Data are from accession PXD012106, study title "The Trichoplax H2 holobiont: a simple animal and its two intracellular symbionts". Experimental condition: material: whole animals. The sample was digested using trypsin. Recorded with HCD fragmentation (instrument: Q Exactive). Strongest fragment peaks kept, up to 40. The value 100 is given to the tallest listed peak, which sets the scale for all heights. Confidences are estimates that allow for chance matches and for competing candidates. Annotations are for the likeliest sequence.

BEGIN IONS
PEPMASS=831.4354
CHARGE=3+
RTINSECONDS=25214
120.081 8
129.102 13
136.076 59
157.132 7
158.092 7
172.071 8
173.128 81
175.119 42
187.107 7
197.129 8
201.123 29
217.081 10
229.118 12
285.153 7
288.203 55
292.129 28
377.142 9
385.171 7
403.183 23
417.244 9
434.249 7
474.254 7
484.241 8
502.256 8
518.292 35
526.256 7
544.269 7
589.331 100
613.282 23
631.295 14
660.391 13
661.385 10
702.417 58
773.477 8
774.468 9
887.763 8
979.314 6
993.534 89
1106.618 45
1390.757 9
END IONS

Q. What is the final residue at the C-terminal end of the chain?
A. R = arginine.

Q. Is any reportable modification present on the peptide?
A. The answer is no.

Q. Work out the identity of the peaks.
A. 175.119: y1 +R; 288.203: y2 +L; 417.244: y3 +E; 518.292: y4 +T; 589.331: y5 +A; 702.417: y6 +I; 993.534: y8 +YQ; 1106.618: y9 +L; 1390.757: y12 +GNL; 201.123: b2 +SL; 403.183: b4 +SD; 502.256: b5 +V; 631.295: b6 +E; 158.092: y1-17; 385.171: b4-18; 484.241: b5-18; 613.282: b6-18; 173.128: a2; 474.254: a5; 172.071: GN internal; 229.118: VE internal; 285.153: GNL internal; 292.129: YQ internal; 136.076: imm. Y

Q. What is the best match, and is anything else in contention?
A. SLSDVEIDSGVGNLLYQIATELR [confident]

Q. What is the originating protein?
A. glutamine--tRNA ligase (TRIADDRAFT_37025, B3RIA1, Trichoplax adhaerens), residues 40 to 62.